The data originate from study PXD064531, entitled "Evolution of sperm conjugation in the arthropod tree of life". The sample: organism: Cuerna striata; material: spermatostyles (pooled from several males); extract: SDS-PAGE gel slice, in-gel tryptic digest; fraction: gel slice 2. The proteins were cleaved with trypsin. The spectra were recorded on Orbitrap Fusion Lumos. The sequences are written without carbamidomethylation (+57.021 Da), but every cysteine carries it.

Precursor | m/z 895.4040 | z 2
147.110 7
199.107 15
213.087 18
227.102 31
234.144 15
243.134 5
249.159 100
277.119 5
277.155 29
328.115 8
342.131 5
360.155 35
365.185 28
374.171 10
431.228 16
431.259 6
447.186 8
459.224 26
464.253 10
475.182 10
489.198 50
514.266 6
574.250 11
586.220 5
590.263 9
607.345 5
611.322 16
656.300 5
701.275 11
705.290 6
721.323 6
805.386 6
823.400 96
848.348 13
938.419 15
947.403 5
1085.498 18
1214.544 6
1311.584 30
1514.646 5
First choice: YLSDPEFDPDFVMSK [0.99]
PTMs: none | Elemental formula: C82H116N16O27S | Monoisotopic mass: 1788.7917 Da | Matched intensity: 86% | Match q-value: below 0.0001 | From protein: Dynein heavy chain coiled coil stalk domain-containing protein (g.22161, A0A1B6F861) | Residues whose order the peaks leave open: Y1-L2, S3-D4, P9-D10
Annotated peaks: y1 at 147.110; y2 at 234.144; y3 at 365.185; y4 at 464.253; y5 at 611.322; y7 at 823.400; y8 at 938.419; y9 at 1085.498; y10 at 1214.544; y11 at 1311.584; y11²⁺ at 656.300; b2 at 277.155; y7-H2O at 805.386; a2 at 249.159; int(PE-CO) at 199.107; int(DP) at 213.087; int(PE) at 227.102; int(EF) at 277.119; int(DPD) at 328.115; int(DPE) at 342.131; int(FDP) at 360.155; int(PEF) at 374.171; int(PDFV) at 459.224; int(FDPD) at 475.182; int(DPEF) at 489.198; int(PDFVM) at 590.263; int(PEFDPD) at 701.275